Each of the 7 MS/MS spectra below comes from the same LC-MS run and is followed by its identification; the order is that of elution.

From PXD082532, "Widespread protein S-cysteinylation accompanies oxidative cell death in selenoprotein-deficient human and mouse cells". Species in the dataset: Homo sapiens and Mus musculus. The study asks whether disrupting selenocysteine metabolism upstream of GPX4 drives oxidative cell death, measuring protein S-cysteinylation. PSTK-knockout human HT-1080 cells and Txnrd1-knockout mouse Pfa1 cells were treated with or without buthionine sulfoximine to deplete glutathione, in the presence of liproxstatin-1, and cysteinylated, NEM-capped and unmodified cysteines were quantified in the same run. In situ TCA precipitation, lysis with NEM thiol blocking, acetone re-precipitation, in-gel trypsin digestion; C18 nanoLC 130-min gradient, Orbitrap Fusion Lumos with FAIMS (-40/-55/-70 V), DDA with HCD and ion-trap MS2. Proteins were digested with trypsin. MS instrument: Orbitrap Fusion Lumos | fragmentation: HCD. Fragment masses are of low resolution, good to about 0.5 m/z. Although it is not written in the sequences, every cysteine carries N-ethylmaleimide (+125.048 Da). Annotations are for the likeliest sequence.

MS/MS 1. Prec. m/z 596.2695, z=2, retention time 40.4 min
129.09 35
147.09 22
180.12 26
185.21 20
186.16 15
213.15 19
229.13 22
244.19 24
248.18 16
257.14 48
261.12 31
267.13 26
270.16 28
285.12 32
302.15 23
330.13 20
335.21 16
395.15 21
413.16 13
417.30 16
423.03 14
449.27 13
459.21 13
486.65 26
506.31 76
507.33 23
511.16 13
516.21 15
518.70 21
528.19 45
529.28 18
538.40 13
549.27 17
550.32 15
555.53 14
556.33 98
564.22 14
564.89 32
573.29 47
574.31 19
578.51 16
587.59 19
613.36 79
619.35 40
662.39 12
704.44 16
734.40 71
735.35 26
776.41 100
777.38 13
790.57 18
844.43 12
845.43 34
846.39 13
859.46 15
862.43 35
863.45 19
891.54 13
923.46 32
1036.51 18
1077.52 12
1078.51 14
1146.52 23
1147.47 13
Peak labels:
- 129.09: y1-H2O
- 147.09: y1
- 248.18: y2
- 302.15: a2
- 330.13: b2
- 335.21: y3
- 449.27: y4
- 506.31: y5
- 507.33: y5+i
- 573.29: b4
- 574.31: b4+i
- 587.59: p-H2O^2
- 619.35: y6
- 734.40: y7
- 735.35: y7+i
- 844.43: y8-H2O
- 845.43: y8-NH3
- 846.39: y8-NH3+i
- 862.43: y8
- 863.45: y8+i
Likeliest peptide: CTQDLGNSTK (prob. 0.99)
Formula: C47H78N14O20S; Calculated monoisotopic mass: 1190.5238 Da; Share of listed intensity explained: 34%

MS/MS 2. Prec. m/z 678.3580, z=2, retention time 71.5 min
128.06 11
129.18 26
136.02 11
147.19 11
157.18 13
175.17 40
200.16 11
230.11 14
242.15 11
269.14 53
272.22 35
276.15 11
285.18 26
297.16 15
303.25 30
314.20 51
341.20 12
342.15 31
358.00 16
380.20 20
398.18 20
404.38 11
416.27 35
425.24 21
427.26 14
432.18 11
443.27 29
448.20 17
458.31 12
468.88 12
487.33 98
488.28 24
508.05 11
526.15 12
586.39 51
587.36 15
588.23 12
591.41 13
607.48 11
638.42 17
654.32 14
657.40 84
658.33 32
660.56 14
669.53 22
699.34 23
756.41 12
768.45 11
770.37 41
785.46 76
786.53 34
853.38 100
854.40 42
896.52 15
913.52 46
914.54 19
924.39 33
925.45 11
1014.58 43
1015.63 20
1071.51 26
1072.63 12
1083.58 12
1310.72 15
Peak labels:
- 157.18: y1-H2O
- 175.17: y1
- 285.18: y2-H2O
- 303.25: y2
- 314.20: a2
- 342.15: b2
- 398.18: y3-H2O
- 416.27: y3
- 425.24: b3-H2O
- 443.27: b3
- 487.33: y4
- 488.28: y4+i
- 508.05: y9^2
- 586.39: y5
- 587.36: y5+i
- 657.40: y6
- 658.33: y6+i
- 669.53: p-H2O^2
- 699.34: b5
- 768.45: y7-NH3
- 770.37: b6
- 785.46: y7
- 786.53: y7+i
- 896.52: y8-NH3
- 913.52: y8
- 914.54: y8+i
- 1014.58: y9
- 1015.63: y9+i
Likeliest peptide: CLTQQAVALQR (prob. 0.99)
Formula: C57H98N18O18S; Calculated monoisotopic mass: 1354.7027 Da; Share of listed intensity explained: 58%

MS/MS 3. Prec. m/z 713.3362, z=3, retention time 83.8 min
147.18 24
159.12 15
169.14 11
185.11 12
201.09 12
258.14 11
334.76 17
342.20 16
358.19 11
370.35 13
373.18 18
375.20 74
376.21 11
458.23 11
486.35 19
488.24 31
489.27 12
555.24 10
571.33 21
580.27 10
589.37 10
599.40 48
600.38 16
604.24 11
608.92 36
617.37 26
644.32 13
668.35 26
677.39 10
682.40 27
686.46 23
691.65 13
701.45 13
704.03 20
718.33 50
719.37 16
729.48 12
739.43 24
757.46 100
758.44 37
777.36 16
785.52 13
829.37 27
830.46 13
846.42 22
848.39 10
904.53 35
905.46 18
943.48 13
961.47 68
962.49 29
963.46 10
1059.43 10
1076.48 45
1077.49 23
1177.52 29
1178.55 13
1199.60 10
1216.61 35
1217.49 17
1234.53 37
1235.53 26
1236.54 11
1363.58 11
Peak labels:
- 147.18: y1
- 258.14: b2
- 358.19: y2-NH3
- 373.18: b3
- 375.20: y2
- 376.21: y2+i
- 486.35: b4
- 488.24: y3
- 489.27: y3+i
- 571.33: a5
- 580.27: b11-H2O^2 or y9-H2O^2
- 589.37: y9^2 or b11^2
- 599.40: b5
- 600.38: b5+i
- 608.92: y10-H2O^2
- 617.37: y4
- 668.35: b6-H2O
- 682.40: y11-H2O^2
- 686.46: b6
- 691.65: y11^2
- 718.33: y5
- 719.37: y5+i
- 729.48: a7
- 739.43: b7-H2O
- 757.46: b7
- 758.44: b7+i
- 829.37: y6-NH3
- 830.46: y6-NH3+i
- 846.42: y6
- 904.53: b8
- 905.46: b8+i
- 943.48: y7-H2O or b9-H2O
- 961.47: y7
- 962.49: y7+i
- 1059.43: y8-NH3
- 1076.48: y8
- 1077.49: y8+i
- 1177.52: y9 or b11
- 1234.53: y10
- 1235.53: y10+i
- 1363.58: y11-H2O
Likeliest peptide: KEDLISAFGTDDQTEICK (prob. 0.99)
Formula: C91H144N22O35S; Calculated monoisotopic mass: 2136.9885 Da; Share of listed intensity explained: 78%

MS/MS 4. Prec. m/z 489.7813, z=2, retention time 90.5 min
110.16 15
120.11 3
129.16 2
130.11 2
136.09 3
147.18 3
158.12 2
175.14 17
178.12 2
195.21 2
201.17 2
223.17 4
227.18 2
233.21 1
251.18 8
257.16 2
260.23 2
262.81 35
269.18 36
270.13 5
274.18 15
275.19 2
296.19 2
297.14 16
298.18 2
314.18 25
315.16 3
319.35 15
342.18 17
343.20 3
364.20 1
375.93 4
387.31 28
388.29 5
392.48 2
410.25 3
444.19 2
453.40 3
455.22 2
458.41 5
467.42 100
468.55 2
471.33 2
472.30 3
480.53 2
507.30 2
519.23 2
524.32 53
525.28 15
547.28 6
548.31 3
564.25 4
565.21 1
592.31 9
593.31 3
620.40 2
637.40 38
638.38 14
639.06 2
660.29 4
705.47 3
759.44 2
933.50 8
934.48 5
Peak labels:
- 110.16: Imm-H
- 175.14: y1
- 262.81: y4^2
- 274.18: y2
- 297.14: b4^2
- 314.18: a2
- 319.35: y5^2
- 342.18: b2
- 375.93: y6^2
- 387.31: y3
- 388.29: y3+i
- 455.22: b3
- 524.32: y4
- 525.28: y4+i
- 592.31: b4
- 593.31: b4+i
- 637.40: y5
- 638.38: y5+i
- 705.47: b5
Likeliest peptide: CLLHIVR (prob. 0.99)
Formula: C44H75N13O10S; Calculated monoisotopic mass: 977.5481 Da; Share of listed intensity explained: 56%; Source protein: RRP12-like protein (RRP12, Q5JTH9)

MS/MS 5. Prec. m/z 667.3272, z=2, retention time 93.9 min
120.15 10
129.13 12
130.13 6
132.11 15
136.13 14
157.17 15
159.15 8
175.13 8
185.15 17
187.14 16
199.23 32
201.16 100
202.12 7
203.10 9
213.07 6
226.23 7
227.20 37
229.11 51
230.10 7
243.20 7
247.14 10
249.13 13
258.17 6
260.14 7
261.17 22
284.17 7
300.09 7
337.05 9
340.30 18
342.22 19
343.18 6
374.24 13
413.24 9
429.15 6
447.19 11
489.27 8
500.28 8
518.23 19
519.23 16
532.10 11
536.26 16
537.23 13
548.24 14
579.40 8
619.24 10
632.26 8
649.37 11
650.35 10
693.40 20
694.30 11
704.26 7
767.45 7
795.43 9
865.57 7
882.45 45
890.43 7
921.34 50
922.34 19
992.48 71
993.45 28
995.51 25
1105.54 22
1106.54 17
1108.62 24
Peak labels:
- 120.15: Imm-F
- 129.13: y1-H2O
- 201.16: a2
- 229.11: b2
- 243.20: y2-H2O
- 261.17: y2
- 342.22: b3
- 374.24: y3
- 413.24: b4
- 489.27: y4
- 693.40: y6
- 694.30: y6+i
- 921.34: y7
- 922.34: y7+i
- 992.48: y8
- 993.45: y8+i
- 1105.54: y9
- 1106.54: y9+i
Likeliest peptide: DIIACGFDINK (prob. 0.99)
Formula: C59H92N14O19S; Calculated monoisotopic mass: 1332.6384 Da; Share of listed intensity explained: 46%

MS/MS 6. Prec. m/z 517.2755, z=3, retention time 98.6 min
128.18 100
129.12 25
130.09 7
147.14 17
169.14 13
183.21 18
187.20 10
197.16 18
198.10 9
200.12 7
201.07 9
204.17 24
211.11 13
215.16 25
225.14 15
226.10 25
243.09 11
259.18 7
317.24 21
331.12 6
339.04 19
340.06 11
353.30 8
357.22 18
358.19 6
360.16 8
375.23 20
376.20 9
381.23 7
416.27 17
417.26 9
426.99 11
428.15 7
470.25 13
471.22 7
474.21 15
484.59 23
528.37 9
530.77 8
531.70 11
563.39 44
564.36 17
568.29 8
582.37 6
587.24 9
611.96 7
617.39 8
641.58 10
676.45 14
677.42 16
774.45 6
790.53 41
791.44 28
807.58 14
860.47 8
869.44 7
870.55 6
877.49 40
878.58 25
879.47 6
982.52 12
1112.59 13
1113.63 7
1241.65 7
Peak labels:
- 147.14: y1
- 169.14: a2
- 197.16: b2
- 484.59: y11^3
- 528.37: y4
- 568.29: b5
- 611.96: y9-H2O^2
- 641.58: y5
- 677.42: y10^2
- 869.44: y6
- 982.52: y7
Likeliest peptide: VPLEELCLHIMK (prob. 0.90)
Formula: C70H116N16O19S2; Calculated monoisotopic mass: 1548.8044 Da; Share of listed intensity explained: 14%

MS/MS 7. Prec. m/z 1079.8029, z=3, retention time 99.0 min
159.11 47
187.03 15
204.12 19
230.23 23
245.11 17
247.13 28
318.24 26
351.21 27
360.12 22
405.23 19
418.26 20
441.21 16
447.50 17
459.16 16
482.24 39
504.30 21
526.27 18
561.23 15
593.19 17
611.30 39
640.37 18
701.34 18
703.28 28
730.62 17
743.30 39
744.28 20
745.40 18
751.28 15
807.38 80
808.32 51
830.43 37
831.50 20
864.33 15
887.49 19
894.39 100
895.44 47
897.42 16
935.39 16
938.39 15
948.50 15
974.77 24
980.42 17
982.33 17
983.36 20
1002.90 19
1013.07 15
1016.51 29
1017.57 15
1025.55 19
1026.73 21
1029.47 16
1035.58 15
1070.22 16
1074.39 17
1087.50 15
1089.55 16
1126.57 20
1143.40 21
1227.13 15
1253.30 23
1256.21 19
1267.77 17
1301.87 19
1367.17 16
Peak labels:
- 159.11: Imm-W
- 204.12: y2
- 247.13: b2
- 318.24: b3
- 351.21: y3
- 482.24: y4
- 504.30: b4
- 561.23: b5
- 611.30: y5
- 807.38: y7
- 808.32: y7+i
- 864.33: b16^2
- 894.39: y8
- 895.44: y8+i
- 980.42: b9
- 1143.40: b10
Likeliest peptide: VFAWGM[Oxidation]GTNYQLGTGQDEDAWSPVEMM[Oxidation]GK (prob. 0.85); or VFAWGM[Oxidation]GTNYQLGTGQDEDAWSPVEM[Oxidation]MGK (prob. 0.05)
Localization is not certain.
Formula: C141H205N35O47S3; Calculated monoisotopic mass: 3236.3889 Da; Share of listed intensity explained: 39%; Source protein: Regulator of chromosome condensation (RCC1, P18754)